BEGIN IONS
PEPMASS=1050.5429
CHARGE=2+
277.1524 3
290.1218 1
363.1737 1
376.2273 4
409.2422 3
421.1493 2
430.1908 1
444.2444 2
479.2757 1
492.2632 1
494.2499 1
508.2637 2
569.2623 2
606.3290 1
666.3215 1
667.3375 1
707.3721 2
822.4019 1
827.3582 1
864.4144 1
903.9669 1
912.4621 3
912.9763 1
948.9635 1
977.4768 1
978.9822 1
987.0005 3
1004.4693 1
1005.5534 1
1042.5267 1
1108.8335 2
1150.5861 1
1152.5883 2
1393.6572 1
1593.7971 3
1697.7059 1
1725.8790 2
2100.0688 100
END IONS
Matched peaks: b2 = 277.15; b3 = 376.23; y3 = 409.24; y4 = 569.26; b5 = 606.33; y5 = 666.32; b6 = 707.37; b7 = 822.40; y15++ = 912.46; b16++ = 977.48; y9 = 1150.59; y13 = 1593.80; prec = 2100.07
Suggested sequence: IYVMVTDKPVC(cam)KPC(cam)YVK
Conf.: fairly confident
Modified residues: carbamidomethylation on C11 and carbamidomethylation on C14; Chemical formula: C95H154N22O25S3; Species: Mus musculus; Precursor neutral mass: 2099.071 Da; Stretches of unproven order: I1-Y2, P9-K12, Y15-V16

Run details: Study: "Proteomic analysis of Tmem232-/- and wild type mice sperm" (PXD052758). In terms of species, the sample is from Mus musculus. The sample: material: sperm from caudal epididymis; time: 8 weeks old; multiplexed genotypes: Tmem232 knockout and wild type. Proteins were cut into peptides with trypsin. These spectra were measured on timsTOF Pro. The peak lists were processed by MaxQuant, which moves fragments of known charge to their 1+ m/z.